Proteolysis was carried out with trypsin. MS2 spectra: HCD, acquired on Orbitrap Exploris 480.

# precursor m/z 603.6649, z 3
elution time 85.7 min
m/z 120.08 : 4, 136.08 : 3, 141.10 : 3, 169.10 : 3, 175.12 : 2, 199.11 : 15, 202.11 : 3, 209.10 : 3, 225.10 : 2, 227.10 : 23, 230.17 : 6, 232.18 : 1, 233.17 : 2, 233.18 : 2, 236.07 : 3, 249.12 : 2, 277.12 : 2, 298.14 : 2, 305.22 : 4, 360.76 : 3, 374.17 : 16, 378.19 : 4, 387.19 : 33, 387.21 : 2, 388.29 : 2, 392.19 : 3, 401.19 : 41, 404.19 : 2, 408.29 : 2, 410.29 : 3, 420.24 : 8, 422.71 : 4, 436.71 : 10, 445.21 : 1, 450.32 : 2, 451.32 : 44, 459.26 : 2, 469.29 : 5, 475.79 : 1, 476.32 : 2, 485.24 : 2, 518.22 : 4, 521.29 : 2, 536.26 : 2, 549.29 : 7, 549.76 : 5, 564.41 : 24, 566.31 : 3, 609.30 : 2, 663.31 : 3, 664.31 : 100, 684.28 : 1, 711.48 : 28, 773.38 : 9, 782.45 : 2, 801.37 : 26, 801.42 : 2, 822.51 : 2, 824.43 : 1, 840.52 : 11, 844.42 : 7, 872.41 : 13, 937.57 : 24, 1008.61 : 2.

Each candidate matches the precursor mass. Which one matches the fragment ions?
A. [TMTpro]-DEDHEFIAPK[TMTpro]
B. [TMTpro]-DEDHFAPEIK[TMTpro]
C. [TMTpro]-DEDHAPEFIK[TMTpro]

C.

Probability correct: 0.99
Marked peaks:
F immonium 120.08
internal AP-CO 141.10
internal AP 169.10
internal PE-CO 199.11
internal HA 209.10
internal PE 227.10
internal EF-CO 249.12
internal EF 277.12
internal APE 298.14
cleaved tag 305.22
internal PEF 374.17
b(4)-H2O++ 392.19
b(4)++ 401.19
b(1) 420.24
b(5)++ 436.71
internal APEF 445.21
y(1) 451.32
y(5)++ 469.29
b(6)++ 485.24
a(2) 521.29
b(2) 549.29
b(7)++ 549.76
y(2) 564.41
b(3) 664.31
y(3) 711.48
a(4) 773.38
b(4) 801.37
y(4)-H2O 822.51
y(4) 840.52
a(5) 844.42
b(5) 872.41
y(5) 937.57
y(6) 1008.61